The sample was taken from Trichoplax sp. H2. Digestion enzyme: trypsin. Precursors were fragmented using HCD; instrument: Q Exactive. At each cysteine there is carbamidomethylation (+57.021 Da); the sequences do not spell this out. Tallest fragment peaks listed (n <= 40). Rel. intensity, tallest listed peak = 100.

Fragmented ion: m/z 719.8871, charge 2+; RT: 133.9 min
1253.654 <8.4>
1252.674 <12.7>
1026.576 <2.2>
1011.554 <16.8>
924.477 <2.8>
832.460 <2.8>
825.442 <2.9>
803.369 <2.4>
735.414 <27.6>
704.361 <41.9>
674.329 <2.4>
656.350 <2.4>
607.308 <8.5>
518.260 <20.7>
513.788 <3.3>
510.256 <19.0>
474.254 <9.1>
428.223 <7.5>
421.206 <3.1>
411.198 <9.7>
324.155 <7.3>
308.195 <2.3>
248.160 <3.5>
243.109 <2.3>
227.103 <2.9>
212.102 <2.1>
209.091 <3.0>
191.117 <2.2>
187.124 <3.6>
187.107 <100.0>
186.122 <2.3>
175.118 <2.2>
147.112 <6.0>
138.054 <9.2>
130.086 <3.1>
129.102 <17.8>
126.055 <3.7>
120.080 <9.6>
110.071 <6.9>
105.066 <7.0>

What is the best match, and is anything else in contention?
GKQNPPIPPPPEPA
P(correct): 99%

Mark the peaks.
186.122 [b2], 187.107 [y2], 209.091 [internal PE-18], 212.102 [internal NP], 227.103 [internal PE], 243.109 [internal QN], 308.195 [internal PPI], 324.155 [internal PPE], 411.198 [b4-17], 421.206 [internal PPPE], 428.223 [b4], 510.256 [y5], 513.788 [b10(2+)], 518.260 [internal PPPPE], 607.308 [y6], 704.361 [y7], 735.414 [b7], 832.460 [b8], 1011.554 [y10], 1026.576 [b10], 1252.674 [b12], 1253.654 [y12]